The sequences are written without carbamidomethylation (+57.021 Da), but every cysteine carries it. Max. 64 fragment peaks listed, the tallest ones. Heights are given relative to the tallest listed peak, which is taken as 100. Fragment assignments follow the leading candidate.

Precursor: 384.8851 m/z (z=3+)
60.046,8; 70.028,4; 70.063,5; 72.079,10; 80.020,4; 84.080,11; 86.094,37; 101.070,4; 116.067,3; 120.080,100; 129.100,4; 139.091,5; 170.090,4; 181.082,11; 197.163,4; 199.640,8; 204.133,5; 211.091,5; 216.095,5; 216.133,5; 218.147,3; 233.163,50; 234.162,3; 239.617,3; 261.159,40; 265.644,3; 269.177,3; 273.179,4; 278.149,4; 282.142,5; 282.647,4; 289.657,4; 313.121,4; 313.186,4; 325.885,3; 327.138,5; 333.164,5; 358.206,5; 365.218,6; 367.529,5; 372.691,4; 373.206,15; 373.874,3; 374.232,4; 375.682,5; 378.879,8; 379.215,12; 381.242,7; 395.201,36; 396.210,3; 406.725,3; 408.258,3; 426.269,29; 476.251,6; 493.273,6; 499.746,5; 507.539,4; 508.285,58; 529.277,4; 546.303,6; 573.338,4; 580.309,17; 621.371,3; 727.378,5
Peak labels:
218.147  y2
365.218  y3
493.273  y4
580.309  y5
727.378  y6
216.133  b2
313.186  b3
426.269  b4
573.338  b5
476.251  y4-NH3
282.142  y5-NH3++
408.258  b4-H2O
378.879  prec-H2O+++
379.215  prec-NH3+++
70.063  imm. P
84.080  imm. K-NH3
86.094  imm. L/I
101.070  imm. Q
120.080  imm. F
Match: KSPLFSQFAK, 0.99
Modified residues: none; Molecular formula: C55H85N13O14; Monoisotopic mass: 1151.6339 Da; Precursor mass error: -0.4 ppm; Matched intensity: 41%; Backbone bonds with an ion: 7 of 9; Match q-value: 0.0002; Source protein: ATP synthase subunit O (L484_012522, W9QMG5); Protein positions: 137-146; Precursor neutral mass: 1151.633 Da

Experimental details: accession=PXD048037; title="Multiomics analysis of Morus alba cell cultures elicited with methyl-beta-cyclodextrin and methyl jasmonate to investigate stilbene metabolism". The sample originates from Morus alba. The sample: material: suspension culture cells; extract: total protein, phenol extraction, tryptic digest. The protease here was trypsin. For these measurements the instrument was 6550 iFunnel Q-TOF LC/MS and fragmentation was done by CID.